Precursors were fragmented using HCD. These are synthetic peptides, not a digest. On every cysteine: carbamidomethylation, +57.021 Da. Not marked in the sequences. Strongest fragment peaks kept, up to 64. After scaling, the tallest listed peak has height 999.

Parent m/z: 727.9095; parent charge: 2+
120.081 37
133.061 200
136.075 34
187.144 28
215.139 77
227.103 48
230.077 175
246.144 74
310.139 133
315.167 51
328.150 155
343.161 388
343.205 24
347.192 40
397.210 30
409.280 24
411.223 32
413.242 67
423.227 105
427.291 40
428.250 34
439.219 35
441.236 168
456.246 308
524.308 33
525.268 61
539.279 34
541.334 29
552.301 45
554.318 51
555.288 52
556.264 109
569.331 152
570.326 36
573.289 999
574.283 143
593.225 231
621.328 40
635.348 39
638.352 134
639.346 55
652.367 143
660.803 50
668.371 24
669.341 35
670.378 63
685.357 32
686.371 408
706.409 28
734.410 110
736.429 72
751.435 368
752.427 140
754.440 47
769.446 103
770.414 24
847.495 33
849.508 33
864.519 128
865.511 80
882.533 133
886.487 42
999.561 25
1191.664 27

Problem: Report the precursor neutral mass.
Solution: 1453.804 Da, the result of (m/z minus 1.00728) times 2.

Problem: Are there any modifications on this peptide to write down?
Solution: Modifications to report: none.

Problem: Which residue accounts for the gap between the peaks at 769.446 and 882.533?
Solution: Gap: 113.087 | Match: leucine or isoleucine (L/I) | Residue mass: 113.084

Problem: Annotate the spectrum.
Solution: 573.289: y5+, 686.371: y6+, 343.161: b3+, 751.435: b7-H2O+, 456.246: b4+, 133.061: y1+, 230.077: b2+, 441.236: IPET internal, 328.150: PET internal, 569.331: b5+, 652.367: b6-H2O+, 752.427: b7-NH3+, 882.533: b8+, 310.139: PET-H2O internal, 864.519: b8-H2O+, 556.264: y5-NH3+, 769.446: b7+, 865.511: b8-NH3+, 215.139: LT internal, 246.144: y2+, 670.378: b6+, 315.167: a3+, 227.103: PE internal, 552.301: b5-NH3+, 886.487: y8+, 427.291: LLTV internal, 347.192: y3+, 439.219: b4-NH3+, 669.341: y6-NH3+, 428.250: a4+, 541.334: a5+, 187.144: LT-CO internal, 1191.664: b11-H2O+

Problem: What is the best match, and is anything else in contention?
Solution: DNLLLTVIPETIN - 99%

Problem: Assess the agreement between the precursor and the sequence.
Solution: A theoretical m/z of 727.9087 puts the error at +1.1 ppm.